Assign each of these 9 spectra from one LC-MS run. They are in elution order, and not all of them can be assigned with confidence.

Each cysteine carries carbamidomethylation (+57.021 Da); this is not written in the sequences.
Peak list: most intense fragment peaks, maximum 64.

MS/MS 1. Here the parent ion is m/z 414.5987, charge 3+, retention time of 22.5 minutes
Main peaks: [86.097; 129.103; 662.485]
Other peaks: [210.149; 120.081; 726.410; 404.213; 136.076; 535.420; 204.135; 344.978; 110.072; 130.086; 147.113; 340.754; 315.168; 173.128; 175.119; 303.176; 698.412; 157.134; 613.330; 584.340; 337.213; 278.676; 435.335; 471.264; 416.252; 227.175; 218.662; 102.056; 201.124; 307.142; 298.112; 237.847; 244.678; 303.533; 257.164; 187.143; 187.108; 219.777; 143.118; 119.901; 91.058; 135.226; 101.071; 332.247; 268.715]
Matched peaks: no assignments
Best match: no peptide assigned
Neutral mass: 1240.774 Da

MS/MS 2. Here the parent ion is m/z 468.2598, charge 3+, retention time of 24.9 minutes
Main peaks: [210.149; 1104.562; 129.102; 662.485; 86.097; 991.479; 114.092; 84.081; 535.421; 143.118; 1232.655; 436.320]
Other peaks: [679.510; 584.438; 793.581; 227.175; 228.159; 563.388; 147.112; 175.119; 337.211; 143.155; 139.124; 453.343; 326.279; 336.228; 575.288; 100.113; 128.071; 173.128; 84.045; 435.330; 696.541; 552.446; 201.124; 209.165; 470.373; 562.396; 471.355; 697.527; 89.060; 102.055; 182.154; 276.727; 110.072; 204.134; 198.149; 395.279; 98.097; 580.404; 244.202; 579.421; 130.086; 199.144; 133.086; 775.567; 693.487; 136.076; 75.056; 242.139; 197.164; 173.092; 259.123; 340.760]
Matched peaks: y9 at 1104.562 | immonium L/I at 86.097 | y8 at 991.479 | immonium K-NH3 at 84.081 | a2 at 143.118 | y10 at 1232.655 | y1 at 175.119 | y4 at 575.288 | immonium E-H2O at 84.045 | immonium E at 102.055
Best match: GIKLSISEERDR - 0.55
Neutral mass: 1401.758 Da

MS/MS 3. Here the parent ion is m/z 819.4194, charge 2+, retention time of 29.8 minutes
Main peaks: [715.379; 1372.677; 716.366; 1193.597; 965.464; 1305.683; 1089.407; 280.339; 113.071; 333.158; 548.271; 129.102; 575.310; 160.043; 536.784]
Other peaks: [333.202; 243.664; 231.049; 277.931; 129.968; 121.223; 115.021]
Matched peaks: no assignments
Best match: not identified
Neutral mass: 1636.824 Da

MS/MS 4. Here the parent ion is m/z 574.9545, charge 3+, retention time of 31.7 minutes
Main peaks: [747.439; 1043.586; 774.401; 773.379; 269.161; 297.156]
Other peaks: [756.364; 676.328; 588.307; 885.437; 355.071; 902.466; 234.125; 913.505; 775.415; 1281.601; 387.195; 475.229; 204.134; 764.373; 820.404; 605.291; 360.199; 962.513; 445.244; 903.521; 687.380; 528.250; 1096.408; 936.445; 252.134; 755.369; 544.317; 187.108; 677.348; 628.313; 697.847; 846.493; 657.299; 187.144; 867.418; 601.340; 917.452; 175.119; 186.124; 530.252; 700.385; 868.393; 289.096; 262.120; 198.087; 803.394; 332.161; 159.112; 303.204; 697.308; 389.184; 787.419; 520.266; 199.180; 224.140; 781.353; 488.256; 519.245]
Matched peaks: no assignments
Best match: not identified
Neutral mass: 1721.842 Da

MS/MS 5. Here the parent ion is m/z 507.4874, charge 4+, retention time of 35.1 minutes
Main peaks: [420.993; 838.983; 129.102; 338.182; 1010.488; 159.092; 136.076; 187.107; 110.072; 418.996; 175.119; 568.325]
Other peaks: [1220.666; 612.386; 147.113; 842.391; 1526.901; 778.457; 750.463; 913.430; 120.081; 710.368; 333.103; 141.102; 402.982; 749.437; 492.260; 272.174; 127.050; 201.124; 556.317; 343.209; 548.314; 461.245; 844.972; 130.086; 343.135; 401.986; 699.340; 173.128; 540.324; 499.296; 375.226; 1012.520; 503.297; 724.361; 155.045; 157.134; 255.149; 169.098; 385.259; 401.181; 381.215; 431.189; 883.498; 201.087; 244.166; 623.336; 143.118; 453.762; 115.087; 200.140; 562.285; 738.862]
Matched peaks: no assignments
Best match: none found
Neutral mass: 2025.920 Da

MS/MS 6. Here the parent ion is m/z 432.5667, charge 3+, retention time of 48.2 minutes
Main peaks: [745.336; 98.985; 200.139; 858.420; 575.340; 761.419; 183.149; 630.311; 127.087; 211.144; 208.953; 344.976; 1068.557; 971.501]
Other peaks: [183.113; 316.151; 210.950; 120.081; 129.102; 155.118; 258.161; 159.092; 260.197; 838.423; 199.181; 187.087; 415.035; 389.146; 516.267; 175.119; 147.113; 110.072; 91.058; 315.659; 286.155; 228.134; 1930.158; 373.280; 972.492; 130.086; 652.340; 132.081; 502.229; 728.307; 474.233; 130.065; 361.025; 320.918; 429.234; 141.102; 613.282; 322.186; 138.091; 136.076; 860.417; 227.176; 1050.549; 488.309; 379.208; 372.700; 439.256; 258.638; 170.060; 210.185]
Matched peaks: no assignments
Best match: no reliable match
Neutral mass: 1294.678 Da

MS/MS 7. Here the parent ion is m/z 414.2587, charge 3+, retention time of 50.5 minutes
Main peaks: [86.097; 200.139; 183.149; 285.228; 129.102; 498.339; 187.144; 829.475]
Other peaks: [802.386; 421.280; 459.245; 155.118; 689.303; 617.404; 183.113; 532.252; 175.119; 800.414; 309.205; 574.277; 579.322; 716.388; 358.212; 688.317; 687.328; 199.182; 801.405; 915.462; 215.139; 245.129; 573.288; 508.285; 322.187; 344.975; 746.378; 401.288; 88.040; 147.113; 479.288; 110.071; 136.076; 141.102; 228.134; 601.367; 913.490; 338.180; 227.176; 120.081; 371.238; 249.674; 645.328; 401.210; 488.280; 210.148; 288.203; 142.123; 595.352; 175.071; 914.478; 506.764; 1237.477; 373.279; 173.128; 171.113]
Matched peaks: immonium L/I at 86.097 | y1-H2O at 129.102 | y7 at 829.475 | y6 at 716.388 | immonium D at 88.040 | y1 at 147.113 | y8(2+) at 479.288 | y5 at 601.367 | y4 at 488.280 | b2 at 171.113
Best match: GIIKIDLNNLK - 0.95
Molecular formula: C56H101N15O16; Neutral mass: 1239.754 Da
Probable co-eluting peptide: NLPLLNNHFR (3+), giving y1 at 175.119 | b2 at 228.134 | y2 at 322.187 | y3 at 459.245 | y4 at 573.288 | y5 at 687.328 | y6 at 800.414

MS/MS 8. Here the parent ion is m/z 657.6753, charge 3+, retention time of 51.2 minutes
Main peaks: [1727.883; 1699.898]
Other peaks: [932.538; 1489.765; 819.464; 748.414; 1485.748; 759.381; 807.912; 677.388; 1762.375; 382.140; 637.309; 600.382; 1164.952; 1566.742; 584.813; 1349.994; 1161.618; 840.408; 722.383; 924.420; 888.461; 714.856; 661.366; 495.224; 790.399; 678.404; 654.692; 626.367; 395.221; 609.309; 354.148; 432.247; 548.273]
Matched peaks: b14 at 1727.883 | a14 at 1699.898 | b12(2+) at 759.381 | b13(2+) at 807.912 | b9 at 1161.618 | b5 at 661.366
Best match: RYLLDTRNECPVPLPQ - 0.40
Neutral mass: 1970.004 Da

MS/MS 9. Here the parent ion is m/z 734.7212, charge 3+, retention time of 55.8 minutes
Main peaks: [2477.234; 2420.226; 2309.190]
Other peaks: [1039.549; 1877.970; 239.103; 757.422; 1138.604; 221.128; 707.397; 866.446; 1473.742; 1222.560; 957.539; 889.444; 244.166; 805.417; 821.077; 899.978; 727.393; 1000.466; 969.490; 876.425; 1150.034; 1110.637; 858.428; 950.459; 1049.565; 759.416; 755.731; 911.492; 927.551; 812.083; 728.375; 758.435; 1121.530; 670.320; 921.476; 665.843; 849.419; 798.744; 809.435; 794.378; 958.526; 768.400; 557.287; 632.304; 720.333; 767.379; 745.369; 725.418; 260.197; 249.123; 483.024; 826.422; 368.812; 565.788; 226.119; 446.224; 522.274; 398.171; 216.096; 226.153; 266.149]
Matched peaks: y17 at 1877.970 | y7 at 757.422 | y13(2+) at 707.397 | y2 at 244.166 | b6-H2O at 670.320 | y2-H2O at 226.153
Best match: NPLFESTPKNFGIGQSIQPK - 0.55
Neutral mass: 2201.142 Da

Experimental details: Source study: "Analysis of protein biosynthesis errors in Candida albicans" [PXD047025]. Organism: Candida albicans. Experimental condition: strain: T0; genotype: wild type; material: cells; medium: YPD; time: exponential phase (OD 1.0-1.5). The protease used was trypsin. Acquisition was done on Q Exactive.